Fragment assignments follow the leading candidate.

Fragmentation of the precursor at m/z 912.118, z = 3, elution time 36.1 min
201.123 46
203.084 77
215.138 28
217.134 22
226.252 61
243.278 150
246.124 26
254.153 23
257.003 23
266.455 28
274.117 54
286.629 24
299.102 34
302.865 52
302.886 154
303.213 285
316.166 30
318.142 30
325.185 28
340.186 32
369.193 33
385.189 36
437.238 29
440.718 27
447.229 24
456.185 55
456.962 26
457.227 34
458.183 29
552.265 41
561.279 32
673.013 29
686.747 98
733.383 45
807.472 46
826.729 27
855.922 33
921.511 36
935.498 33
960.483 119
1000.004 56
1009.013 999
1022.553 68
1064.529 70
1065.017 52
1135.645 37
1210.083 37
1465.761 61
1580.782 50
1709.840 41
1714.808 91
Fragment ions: 201.123 [LS internal] | 203.084 [b2] | 215.138 [IT internal] | 246.124 [SW-CO internal] | 274.117 [SW internal] | 303.213 [y2] | 316.166 [b3] | 340.186 [PLE internal] | 385.189 [b4-H2O] | 437.238 [EPPL internal] | 552.265 [PPLED internal] | 733.383 [y13++] | 807.472 [y6] | 921.511 [y7] | 960.483 [y17++] | 1000.004 [y18-H2O++] | 1009.013 [y18++] | 1022.553 [y8] | 1064.529 [y19-H2O++] | 1065.017 [y19-NH3++] | 1135.645 [y9] | 1210.083 [y21++] | 1465.761 [y13] | 1580.782 [y14] | 1709.840 [y15]
Assignment: AMLSWEPPLEDGGSEITNYIIDKR
Est. probability: 99%
Monoisotopic mass: 2733.3320 Da | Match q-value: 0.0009 | Precursor neutral mass: 2733.332 Da | Residues the ladder does not order: A1-M2, S4-E6, P8-L9, G12-E15, Y19-D22, K23-R24

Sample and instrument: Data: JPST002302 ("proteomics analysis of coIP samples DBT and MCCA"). The sample comes from Mus musculus. Protease used: trypsin. Instrument and fragmentation method: Q Exactive, HCD.